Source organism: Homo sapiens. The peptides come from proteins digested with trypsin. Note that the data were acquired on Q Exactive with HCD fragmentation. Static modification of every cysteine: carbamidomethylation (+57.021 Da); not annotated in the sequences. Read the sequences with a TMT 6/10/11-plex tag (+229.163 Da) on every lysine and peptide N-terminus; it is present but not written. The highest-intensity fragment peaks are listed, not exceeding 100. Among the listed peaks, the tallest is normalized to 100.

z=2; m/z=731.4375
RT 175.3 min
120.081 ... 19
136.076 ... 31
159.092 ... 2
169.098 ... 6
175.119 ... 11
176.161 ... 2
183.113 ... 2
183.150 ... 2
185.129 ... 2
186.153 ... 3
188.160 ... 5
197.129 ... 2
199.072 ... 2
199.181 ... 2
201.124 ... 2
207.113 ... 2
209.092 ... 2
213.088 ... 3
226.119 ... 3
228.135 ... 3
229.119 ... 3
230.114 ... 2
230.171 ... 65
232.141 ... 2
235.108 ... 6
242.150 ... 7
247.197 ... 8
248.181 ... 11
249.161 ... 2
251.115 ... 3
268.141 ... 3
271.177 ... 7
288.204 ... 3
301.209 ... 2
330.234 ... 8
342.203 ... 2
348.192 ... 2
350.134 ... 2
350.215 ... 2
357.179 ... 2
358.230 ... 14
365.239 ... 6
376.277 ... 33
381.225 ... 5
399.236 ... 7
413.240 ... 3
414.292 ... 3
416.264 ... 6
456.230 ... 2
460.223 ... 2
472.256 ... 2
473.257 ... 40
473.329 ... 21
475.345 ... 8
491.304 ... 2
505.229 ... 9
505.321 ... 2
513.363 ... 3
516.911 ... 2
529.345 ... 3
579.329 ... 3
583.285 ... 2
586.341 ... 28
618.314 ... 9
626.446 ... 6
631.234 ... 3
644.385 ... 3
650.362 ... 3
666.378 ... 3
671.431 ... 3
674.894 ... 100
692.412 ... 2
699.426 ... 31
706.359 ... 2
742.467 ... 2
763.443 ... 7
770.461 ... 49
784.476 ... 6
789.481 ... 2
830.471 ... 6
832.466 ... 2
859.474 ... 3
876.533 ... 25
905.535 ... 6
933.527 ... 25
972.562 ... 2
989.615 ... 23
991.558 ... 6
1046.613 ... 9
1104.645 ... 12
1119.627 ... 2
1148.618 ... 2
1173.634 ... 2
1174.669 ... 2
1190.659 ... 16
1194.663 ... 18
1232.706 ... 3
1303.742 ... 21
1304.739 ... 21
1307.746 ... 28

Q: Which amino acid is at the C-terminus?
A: It is leucine or isoleucine (L/I).

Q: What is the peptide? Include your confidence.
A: QDLLAYLQRI (very strong)

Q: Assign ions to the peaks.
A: 136.076 -> imm Y; 230.171 -> tag ion; 271.177 -> y2-NH3; 288.204 -> y2; 330.234 -> a1; 342.203 -> int(DLL); 348.192 -> int(LAY); 358.230 -> b1; 399.236 -> y3-NH3; 413.240 -> int(DLLA); 416.264 -> y3; 456.230 -> b2-NH3; 473.257 -> b2; 529.345 -> y4; 586.341 -> b3; 671.431 -> a4; 692.412 -> y5; 699.426 -> b4; 742.467 -> a5; 763.443 -> y6; 770.461 -> b5; 876.533 -> y7; 905.535 -> a6; 933.527 -> b6; 989.615 -> y8; 1046.613 -> b7; 1104.645 -> y9; 1174.669 -> b8

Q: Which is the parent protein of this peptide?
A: Catenin alpha-1 (CTNNA1, P35221), residues 774 to 783; the same sequence is also encoded elsewhere (other genes: 1).

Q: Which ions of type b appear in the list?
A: b1, b2, b3, b4, b5, b6, b7 and b8.

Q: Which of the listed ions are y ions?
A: y2, y3, y4, y5, y6, y7, y8 and y9.

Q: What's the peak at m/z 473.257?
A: The peak at m/z 473.257 belongs to b2, i.e. the first 2 residues (QD), charge 1+.